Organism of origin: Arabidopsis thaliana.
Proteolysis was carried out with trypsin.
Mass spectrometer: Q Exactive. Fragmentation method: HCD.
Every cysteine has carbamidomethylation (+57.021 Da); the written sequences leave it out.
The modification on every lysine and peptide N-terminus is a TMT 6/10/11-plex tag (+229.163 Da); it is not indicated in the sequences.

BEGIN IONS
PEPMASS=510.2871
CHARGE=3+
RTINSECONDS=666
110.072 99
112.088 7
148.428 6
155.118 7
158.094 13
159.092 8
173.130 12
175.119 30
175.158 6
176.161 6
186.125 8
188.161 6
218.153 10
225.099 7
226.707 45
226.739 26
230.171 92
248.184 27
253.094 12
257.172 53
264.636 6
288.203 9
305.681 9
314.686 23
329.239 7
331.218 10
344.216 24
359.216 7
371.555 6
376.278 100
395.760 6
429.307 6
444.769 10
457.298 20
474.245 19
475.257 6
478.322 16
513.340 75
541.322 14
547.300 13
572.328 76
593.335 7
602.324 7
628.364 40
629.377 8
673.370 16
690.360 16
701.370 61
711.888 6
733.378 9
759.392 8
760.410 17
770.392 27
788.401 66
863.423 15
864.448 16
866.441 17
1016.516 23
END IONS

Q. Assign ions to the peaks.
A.
- y_1 +K, 376.278
- y_2 +H, 513.340
- y_2^2+, 257.172
- y_3 +D, 628.364
- y_3^2+, 314.686
- b_1 +N, 344.216
- b_2 +L, 457.298
- b_3 +D, 572.328
- b_4 +E, 701.370
- b_5 +S, 788.401
- b_7 +ID, 1016.516
- y_3-H2O^2+, 305.681
- b_5-H2O, 770.392
- a_2, 429.307
- a_4, 673.370
- a_5, 760.410
- internal DH-CO, 225.099
- internal DH, 253.094
- imm H, 110.072
- tag ion, 230.171
- y_3 13C, 629.377

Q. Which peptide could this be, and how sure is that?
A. NLDESIDHK 0.99

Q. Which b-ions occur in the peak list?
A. b1, b2, b3, b4, b5 and b7.

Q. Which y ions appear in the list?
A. y1, y2 and y3.

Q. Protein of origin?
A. Polyadenylate-binding protein 2 (PAB2, P42731), residues 130 to 138.

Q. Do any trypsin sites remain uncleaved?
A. Missed sites: 0.